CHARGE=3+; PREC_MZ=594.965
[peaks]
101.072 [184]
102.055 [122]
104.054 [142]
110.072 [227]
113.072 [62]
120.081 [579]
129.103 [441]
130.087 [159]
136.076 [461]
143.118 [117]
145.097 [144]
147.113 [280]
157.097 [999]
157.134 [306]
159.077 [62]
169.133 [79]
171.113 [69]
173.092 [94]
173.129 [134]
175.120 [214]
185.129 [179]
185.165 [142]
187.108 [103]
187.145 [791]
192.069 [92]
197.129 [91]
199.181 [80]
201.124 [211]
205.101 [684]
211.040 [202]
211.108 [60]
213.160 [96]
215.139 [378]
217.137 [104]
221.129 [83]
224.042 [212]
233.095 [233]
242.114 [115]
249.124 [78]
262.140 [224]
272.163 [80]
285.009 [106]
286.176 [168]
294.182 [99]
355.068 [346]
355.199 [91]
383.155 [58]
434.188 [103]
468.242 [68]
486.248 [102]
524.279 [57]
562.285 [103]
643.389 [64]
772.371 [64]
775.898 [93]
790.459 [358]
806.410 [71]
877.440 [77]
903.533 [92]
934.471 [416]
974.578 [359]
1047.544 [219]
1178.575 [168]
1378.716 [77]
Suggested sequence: TMTASLMLGAMLKGDDK
Confidence: very strong, 99%
Molecular formula: C74H131N19O25S3 | Intensity explained: 28% | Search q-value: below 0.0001 | Protein: 33 kDa chaperonin (hslO, P37565) | Position in protein: 45-61 | Precursor neutral mass: 1781.873 Da | Residues the ladder does not order: T1-M2, T3-A4, S5-L6, M11-L12, G14-D15
Peak assignments: 147.113 y1+; 262.140 y2+; 434.188 y4+; 562.285 y5+; 806.410 y7+; 877.440 y8+; 934.471 y9+; 1047.544 y10+; 524.279 y10++; 1178.575 y11+; 1378.716 y13+; 775.898 y15++; 233.095 b2+; 129.103 y1-H2O+; 130.087 y1-NH3+; 205.101 a2+; 104.054 immonium M

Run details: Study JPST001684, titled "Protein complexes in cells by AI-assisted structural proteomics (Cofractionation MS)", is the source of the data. Source organism: Bacillus subtilis subsp. subtilis str. 168. The sample: strain: 168. Protein digestion was performed with trypsin. MS/MS acquired on Q Exactive.